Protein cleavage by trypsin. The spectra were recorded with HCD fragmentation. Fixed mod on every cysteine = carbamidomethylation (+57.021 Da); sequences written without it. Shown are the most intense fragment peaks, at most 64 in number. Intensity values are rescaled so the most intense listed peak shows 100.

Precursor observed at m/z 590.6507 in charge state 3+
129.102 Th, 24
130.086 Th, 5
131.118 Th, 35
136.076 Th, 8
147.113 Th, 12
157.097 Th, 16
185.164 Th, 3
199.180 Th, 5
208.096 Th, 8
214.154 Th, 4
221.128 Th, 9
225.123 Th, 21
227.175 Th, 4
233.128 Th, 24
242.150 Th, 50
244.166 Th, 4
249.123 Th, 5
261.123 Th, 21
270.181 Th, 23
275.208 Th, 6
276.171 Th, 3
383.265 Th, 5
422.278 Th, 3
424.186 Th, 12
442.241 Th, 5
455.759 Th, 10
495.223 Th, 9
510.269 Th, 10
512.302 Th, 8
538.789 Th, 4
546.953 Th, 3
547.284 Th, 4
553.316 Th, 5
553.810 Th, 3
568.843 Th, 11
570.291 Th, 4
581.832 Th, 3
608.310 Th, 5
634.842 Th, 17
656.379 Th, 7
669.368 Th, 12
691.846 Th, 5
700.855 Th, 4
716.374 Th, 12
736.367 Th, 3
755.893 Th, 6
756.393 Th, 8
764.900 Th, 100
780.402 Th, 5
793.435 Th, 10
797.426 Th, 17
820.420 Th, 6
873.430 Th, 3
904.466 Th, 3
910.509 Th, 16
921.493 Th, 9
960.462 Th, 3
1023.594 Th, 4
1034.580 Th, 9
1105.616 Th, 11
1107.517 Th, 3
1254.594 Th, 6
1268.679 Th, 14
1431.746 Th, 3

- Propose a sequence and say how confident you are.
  {"IQPYYALQHSFFKK": "almost certain"}

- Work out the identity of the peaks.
  129.102 → y1-H2O
130.086 → y1-NH3
136.076 → Imm-Y
147.113 → y1
214.154 → a2
225.123 → b2-NH3
233.128 → internal PY-CO
242.150 → b2
261.123 → internal PY
275.208 → y2
276.171 → internal FK
422.278 → y3
424.186 → internal PYY
495.223 → internal PYYA
510.269 → y12+++
553.316 → y9++
608.310 → internal PYYAL
634.842 → y10++
656.379 → y5
716.374 → y11++
736.367 → b6
755.893 → y12-H2O++
756.393 → y12-NH3++
764.900 → y12++
793.435 → y6
820.420 → y13-NH3++
904.466 → y7-NH3
921.493 → y7
1034.580 → y8
1105.616 → y9
1268.679 → y10
1431.746 → y11